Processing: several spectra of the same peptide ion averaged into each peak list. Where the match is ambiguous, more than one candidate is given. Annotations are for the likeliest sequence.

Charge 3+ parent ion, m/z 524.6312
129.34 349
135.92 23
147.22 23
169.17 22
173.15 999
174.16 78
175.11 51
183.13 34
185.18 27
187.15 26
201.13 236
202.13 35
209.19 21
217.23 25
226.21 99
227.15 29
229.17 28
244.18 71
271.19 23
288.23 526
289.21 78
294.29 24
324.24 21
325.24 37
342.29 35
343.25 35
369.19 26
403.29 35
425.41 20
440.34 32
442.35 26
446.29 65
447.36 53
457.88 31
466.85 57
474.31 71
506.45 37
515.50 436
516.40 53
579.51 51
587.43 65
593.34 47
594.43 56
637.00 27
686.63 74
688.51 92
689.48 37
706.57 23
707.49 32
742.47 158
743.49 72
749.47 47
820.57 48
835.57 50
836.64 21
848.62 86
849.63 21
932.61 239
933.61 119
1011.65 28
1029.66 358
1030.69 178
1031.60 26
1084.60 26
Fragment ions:
  288.23 y2 +LR
  403.29 y3 +D
  474.31 y4 +A
  587.43 y5 +L
  294.29 y5^2
  688.51 y6 +T
  835.57 y7 +F
  932.61 y8 +P
  466.85 y8^2
  1029.66 y9 +P
  515.50 y9^2
  579.51 y10^2 +K
  637.00 y11^2 +D
  686.63 y12^2 +V
  742.47 y13^2 +I
  201.13 b2 +SI
  1011.65 y9-H2O
  173.15 a2
  689.48 y6 13C
  836.64 y7 13C
  933.61 y8 13C
  1030.69 y9 13C
Candidate: SIVDKPPFTLADLR
Probability: 99%
Monoisotopic mass: 1570.8719 Da

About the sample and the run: Organism(s): Zea mays. Fragmentation was done with HCD. Fragments were measured at unit resolution, so match them within 0.5 m/z.